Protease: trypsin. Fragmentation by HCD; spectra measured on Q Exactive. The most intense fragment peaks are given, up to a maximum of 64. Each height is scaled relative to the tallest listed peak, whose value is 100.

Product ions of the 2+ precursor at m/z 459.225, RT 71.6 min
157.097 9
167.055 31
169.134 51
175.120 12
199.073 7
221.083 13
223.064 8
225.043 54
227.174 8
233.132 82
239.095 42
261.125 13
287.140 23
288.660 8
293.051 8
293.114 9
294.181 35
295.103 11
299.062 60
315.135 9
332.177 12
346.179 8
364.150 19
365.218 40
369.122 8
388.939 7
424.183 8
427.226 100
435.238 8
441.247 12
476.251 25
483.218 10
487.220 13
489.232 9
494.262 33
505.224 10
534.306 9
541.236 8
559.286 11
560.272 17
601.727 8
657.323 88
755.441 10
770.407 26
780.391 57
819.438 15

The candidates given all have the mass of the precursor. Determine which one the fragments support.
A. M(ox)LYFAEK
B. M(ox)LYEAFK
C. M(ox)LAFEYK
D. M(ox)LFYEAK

Pick B, M(ox)LYEAFK.

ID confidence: 0.99
Fragment matches:
- a2, 233.132
- b2, 261.125
- y2, 294.181
- int YEA, 364.150
- y3, 365.218
- b3, 424.183
- p-64^2+, 427.226
- y4-18, 476.251
- b4-64, 489.232
- y4, 494.262
- b5-64, 560.272
- y5, 657.323
- y6, 770.407